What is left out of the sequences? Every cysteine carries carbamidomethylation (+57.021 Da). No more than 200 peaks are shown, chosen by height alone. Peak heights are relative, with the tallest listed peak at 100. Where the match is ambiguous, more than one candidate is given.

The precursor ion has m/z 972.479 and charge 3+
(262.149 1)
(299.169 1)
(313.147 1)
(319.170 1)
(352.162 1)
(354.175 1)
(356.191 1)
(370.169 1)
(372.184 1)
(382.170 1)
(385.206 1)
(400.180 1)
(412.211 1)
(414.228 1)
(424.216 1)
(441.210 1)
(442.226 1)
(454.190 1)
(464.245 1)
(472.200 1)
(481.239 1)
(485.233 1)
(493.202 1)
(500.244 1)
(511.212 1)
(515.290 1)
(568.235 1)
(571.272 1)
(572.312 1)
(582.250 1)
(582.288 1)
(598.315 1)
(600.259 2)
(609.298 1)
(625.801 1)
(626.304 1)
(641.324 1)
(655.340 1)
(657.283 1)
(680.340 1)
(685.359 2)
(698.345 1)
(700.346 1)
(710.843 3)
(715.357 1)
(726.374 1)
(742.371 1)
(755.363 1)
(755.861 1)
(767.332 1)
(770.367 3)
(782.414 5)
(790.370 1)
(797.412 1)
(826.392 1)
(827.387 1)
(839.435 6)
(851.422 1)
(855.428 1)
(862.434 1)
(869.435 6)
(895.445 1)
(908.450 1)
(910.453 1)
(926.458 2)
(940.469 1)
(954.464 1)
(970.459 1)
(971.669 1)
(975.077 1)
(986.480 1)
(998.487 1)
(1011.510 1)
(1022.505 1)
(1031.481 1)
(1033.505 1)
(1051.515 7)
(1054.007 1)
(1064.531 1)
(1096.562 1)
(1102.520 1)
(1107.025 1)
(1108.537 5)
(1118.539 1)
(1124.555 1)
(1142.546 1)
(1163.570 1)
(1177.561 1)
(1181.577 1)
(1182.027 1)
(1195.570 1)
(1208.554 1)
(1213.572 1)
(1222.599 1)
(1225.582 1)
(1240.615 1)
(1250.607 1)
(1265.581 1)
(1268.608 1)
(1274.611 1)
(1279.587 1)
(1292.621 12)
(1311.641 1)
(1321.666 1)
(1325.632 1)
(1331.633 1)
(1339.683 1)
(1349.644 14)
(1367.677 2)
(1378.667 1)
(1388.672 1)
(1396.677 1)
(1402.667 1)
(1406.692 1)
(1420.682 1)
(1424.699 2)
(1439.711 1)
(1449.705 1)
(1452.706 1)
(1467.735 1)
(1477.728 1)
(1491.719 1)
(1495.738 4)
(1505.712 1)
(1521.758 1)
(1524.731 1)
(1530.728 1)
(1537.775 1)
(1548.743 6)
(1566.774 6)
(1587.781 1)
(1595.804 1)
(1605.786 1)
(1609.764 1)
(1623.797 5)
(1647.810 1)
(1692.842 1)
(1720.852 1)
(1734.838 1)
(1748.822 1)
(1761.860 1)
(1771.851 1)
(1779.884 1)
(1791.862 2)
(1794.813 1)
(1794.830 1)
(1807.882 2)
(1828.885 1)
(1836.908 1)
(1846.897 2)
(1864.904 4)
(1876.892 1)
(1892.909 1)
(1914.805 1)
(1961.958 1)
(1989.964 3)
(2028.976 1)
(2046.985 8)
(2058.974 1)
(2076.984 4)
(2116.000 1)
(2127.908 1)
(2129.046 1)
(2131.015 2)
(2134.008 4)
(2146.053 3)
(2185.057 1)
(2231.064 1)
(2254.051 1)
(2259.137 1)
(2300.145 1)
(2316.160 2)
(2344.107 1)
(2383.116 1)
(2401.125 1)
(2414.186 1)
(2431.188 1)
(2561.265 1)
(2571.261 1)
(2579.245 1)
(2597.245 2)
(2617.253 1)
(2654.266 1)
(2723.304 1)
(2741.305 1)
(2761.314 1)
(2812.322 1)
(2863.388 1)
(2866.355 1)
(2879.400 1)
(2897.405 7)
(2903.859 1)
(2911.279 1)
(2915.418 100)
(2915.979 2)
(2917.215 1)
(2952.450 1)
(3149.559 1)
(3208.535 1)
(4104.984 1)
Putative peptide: not identified
Measured neutral mass: 2914.415 Da

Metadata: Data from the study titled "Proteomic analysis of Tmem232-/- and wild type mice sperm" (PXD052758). The sample was sourced from Mus musculus. Sample details: material: sperm from caudal epididymis; time: 8 weeks old; multiplexed genotypes: Tmem232 knockout and wild type. Digestion enzyme: trypsin. Instrument for these spectra: timsTOF Pro. Fragments with a clear isotope pattern were recalculated as singly charged ions.